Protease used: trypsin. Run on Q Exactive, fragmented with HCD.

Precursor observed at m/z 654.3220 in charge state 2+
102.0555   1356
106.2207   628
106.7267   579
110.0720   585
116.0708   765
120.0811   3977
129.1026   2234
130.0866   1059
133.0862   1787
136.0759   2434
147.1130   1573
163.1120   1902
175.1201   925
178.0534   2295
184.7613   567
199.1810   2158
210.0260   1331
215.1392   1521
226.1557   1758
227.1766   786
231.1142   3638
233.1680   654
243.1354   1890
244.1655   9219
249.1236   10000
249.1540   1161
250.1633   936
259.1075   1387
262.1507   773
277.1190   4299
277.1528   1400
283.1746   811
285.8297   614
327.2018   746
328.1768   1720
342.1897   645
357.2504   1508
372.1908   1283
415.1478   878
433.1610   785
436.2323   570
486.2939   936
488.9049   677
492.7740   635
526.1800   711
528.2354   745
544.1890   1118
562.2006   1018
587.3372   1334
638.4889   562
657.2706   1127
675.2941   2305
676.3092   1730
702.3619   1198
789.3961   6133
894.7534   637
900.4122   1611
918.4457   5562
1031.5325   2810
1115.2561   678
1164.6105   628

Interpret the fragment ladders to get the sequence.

From precursor m/z 654.3220 and charge 2+, the neutral mass comes to 1306.629 Da.

y ladder, starting at 19.018 for water plus a proton, read from the C-terminus:
y1 147.1130: +128.0952 = K
y2 244.1655: +97.0525 = P
y3 357.2504: +113.0849 = L/I
y4 486.2939: +129.0435 = E
y5 587.3372: +101.0433 = T
y6 702.3619: +115.0247 = D
y7 789.3961: +87.0342 = S
y8 918.4457: +129.0496 = E
y9 1031.5325: +113.0868 = L/I
Final y -> MH+: 276.10 = possibly E + F

Sequence with mass gaps: [276.10]LESDTELPK. Mass does not tell L from I, so L stands for either.

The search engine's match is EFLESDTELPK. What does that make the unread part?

276.10: EF, 276.111 by calculation
The peptide's calculated mass is 1306.629 Da.

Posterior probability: 0.99
Fragment ions:
102.0555,a(1)
120.0811,immonium F
129.1026,y(1)-H2O
130.0866,y(1)-NH3
147.1130,y(1)
215.1392,int(LE-CO)
226.1557,y(2)-H2O
243.1354,int(LE)
244.1655,y(2)
249.1236,a(2)
259.1075,b(2)-H2O
277.1190,b(2)
357.2504,y(3)
372.1908,b(3)-H2O
486.2939,y(4)
587.3372,y(5)
702.3619,y(6)
789.3961,y(7)
918.4457,y(8)
1031.5325,y(9)